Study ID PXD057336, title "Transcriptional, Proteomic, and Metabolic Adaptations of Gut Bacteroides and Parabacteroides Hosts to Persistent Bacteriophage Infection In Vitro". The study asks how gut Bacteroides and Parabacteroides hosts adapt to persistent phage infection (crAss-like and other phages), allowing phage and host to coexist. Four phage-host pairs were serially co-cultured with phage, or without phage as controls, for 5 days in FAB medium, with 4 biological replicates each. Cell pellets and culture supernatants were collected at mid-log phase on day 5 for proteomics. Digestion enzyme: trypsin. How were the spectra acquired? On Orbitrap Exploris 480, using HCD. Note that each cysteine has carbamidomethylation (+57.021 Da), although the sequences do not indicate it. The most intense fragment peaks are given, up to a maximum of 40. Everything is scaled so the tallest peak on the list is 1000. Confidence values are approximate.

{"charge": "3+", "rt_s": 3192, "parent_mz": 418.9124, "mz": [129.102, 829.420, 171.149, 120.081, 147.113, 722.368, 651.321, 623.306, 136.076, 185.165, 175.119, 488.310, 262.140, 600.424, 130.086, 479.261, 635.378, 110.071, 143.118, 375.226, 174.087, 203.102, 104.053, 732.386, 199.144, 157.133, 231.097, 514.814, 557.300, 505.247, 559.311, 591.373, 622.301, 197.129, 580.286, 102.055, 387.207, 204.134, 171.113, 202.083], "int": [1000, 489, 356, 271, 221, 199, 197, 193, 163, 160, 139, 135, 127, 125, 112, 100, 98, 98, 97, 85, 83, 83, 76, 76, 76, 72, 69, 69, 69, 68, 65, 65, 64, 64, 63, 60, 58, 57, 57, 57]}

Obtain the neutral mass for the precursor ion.
1253.715 Da, the result of (m/z minus 1.00728) times 3.

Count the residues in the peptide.
11 residues in total.

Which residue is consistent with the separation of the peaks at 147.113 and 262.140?
The peaks are 115.027 apart, matching aspartate (D) with residue mass 115.027.

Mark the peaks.
147.113 is y1, 262.140 is y2, 829.420 is y7, 479.261 is y8++, 199.144 is b2, 129.102 is y1-H2O, 130.086 is y1-NH3, 171.149 is a2

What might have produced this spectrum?
VVVKPNIGWDK, 0.99

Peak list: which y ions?
y1, y2, y7 and y8.

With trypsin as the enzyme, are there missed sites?
None present.

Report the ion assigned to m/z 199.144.
Assignment for m/z 199.144: b2, i.e. the first 2 residues (VV), charge 1+.